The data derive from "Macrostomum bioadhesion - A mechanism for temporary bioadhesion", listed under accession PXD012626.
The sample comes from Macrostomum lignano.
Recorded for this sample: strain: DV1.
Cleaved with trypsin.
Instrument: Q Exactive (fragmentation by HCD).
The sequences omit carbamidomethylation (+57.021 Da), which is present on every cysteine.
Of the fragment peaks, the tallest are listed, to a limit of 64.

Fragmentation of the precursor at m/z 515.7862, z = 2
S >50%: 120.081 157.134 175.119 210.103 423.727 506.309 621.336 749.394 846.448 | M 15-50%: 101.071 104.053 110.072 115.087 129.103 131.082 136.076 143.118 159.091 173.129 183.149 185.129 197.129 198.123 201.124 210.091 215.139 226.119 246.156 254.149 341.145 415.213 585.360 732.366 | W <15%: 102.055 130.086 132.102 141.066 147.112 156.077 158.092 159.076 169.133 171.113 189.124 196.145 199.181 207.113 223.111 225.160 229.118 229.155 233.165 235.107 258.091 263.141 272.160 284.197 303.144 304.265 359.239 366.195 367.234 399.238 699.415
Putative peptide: LAPQDFLAR - 0.99
Mods: none | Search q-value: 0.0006 | Residues the ladder does not order: L1-A2
Peak identities:
* 101.071 = Imm-Q
* 120.081 = Imm-F
* 157.134 = a2
* 158.092 = y1-NH3
* 175.119 = y1
* 185.129 = b2
* 198.123 = internal-PQ-CO
* 226.119 = internal-PQ
* 246.156 = y2
* 341.145 = internal-PQD
* 359.239 = y3
* 366.195 = y6-H2O++
* 415.213 = y7-NH3++
* 423.727 = y7++
* 506.309 = y4
* 621.336 = y5
* 732.366 = y6-NH3
* 749.394 = y6
* 846.448 = y7